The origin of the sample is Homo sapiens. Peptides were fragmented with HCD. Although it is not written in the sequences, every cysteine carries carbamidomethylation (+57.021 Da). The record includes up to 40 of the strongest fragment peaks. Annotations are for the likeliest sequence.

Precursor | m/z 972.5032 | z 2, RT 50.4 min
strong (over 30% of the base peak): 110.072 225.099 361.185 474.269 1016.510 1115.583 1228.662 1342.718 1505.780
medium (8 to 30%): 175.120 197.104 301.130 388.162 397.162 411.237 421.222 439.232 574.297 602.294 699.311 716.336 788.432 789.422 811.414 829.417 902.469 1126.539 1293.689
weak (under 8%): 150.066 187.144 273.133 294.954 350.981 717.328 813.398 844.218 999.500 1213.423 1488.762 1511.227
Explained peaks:
110.072  Imm-H
175.120  y1
187.144  a2
197.104  internal SH-28
225.099  internal SH
273.133  internal HY-28
301.130  internal HY
361.185  y3
388.162  internal SHY
411.237  a4
421.222  b4-18
439.232  b4
474.269  y4
574.297  a5
602.294  b5
699.311  b6-17
716.336  b6
788.432  y7
811.414  b7-18
813.398  y14-17^2
829.417  b7
902.469  y8
999.500  y9-17
1016.510  y9
1115.583  y10
1228.662  y11
1342.718  y12
1488.762  y13-17
1505.780  y13
Interpretation: TLSHYNIVNNSNILGER
Conf.: 99%
Mods: none; Formula: C83H134N26O28; Theoretical neutral mass: 1942.9861 Da; Explained intensity: 90%; Observed mass: 1942.992 Da; Order taken from the database: T1-H4, S11-I13, G15-E16